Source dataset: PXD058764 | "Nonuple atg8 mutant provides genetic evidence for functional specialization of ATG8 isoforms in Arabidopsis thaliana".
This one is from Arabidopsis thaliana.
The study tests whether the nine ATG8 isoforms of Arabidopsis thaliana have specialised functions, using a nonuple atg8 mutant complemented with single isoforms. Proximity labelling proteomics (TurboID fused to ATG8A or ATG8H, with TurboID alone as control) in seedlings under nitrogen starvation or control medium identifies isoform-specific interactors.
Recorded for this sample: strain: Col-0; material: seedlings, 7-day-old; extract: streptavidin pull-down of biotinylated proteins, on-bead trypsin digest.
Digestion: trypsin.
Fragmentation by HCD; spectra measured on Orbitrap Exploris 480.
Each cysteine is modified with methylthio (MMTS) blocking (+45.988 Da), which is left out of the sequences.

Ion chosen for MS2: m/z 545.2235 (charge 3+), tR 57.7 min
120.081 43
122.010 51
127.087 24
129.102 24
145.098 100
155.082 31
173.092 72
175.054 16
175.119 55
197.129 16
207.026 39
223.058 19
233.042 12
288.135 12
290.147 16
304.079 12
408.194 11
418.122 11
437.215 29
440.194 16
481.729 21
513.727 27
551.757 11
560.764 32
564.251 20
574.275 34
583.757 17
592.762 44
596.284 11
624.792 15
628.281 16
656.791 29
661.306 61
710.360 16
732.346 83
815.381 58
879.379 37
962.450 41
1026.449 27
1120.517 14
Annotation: 120.081: Imm-F, 145.098: a2, 155.082: b2-H2O, 173.092: b2, 175.119: y1, 207.026: int. CG, 290.147: y2, 304.079: b3-H2O, 408.194: y7-CH4SO²⁺, 437.215: y3, 440.194: y7²⁺, 481.729: y8-CH4SO²⁺, 513.727: y8²⁺, 560.764: y10-CH4SO²⁺, 564.251: y9²⁺, 574.275: y4, 583.757: y10-H2O²⁺, 592.762: y10²⁺, 596.284: y11-CH4SO²⁺, 624.792: y12-CH4SO²⁺, 628.281: y11²⁺, 656.791: y12²⁺, 661.306: y5, 732.346: y6, 815.381: y7-CH4SO, 879.379: y7, 962.450: y8-CH4SO, 1026.449: y8, 1120.517: y10-CH4SO
Rank 1: ATCGAGTFM(+15.99)ASHFDR (99%)
PTMs: oxidation on M9 | Molecular formula: C67H100N20O22S3 | Calculated monoisotopic mass: 1632.6483 Da | Precursor error: +0.2 ppm | Share of listed intensity explained: 83% | Backbone bonds with an ion: 13 of 14 | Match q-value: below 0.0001 | Precursor neutral mass: 1632.649 Da | Termini: one end was not made by the enzyme | Residues the ladder does not order: A1-T2